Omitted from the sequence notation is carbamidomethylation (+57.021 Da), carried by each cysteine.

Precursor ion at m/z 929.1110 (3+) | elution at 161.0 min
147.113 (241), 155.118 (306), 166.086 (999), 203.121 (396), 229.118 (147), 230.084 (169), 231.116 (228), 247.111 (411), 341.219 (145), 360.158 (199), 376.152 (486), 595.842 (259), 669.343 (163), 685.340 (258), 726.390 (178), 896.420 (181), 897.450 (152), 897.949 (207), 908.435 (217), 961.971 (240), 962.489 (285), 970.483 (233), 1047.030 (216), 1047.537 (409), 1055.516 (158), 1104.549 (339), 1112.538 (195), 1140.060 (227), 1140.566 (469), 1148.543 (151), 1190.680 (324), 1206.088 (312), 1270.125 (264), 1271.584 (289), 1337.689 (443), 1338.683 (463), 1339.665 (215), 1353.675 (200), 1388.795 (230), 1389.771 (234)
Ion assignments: y1 +K = 147.113; y11 = 1337.689; y11²⁺ = 669.343; y15²⁺ = 897.450; y16²⁺ +E = 961.971; y18²⁺ +GI = 1047.030; y19²⁺ +D = 1104.549; y20²⁺ +A = 1140.060; y22²⁺ +EM = 1270.125; b2 +VM[Oxidation] = 247.111; b3 +E = 376.152; y15²⁺ isotope = 897.949; y18²⁺ isotope = 1047.537; y20²⁺ isotope = 1140.566; y11 isotope = 1338.683
Peptide matches:
#1 VM[Oxidation]EMADGIEVEDLPQFTTRSELMK (0.85)
Formula: C118H193N29O42S3
Error: +3.3 ppm
Bond coverage: 9 of 23
Source protein: CDKN2AIP N-terminal-like protein (CDKN2AIPNL, Q96HQ2)
Organism: Homo sapiens
Neutral mass: 2784.311 Da
Residues whose order the peaks leave open: V1-M2, G7-I8, V10-L13, P14-M23

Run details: The sample under study is from Homo sapiens. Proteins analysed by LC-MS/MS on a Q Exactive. Recorded for this sample: method: Q Exactive, LC-MS/MS. Enzyme used for proteolysis: trypsin. Fragment ions were generated by HCD.